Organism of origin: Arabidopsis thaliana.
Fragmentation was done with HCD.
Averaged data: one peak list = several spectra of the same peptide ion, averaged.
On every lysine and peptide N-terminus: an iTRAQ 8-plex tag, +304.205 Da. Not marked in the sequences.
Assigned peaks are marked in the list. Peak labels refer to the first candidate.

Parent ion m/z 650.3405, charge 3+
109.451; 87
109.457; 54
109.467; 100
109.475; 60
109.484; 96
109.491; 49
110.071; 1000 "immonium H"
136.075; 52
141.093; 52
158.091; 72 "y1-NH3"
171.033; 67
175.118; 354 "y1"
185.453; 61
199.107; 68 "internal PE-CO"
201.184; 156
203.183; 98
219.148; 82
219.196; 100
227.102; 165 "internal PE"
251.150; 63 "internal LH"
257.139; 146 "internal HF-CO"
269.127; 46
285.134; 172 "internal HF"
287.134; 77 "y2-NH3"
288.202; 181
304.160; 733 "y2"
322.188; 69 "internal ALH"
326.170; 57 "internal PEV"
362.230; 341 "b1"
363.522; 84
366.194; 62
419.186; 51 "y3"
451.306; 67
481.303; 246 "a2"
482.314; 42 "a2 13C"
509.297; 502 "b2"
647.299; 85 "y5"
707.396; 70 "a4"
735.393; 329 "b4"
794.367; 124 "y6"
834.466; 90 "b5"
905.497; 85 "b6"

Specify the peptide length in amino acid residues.
Peptide length = 14 residues.

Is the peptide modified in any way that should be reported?
No, none to report.

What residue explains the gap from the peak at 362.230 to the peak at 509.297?
The spacing of 147.067 matches phenylalanine (F), whose residue mass is 147.068.

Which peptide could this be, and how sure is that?
- GFPEVALHFVEDER (prob. 0.99)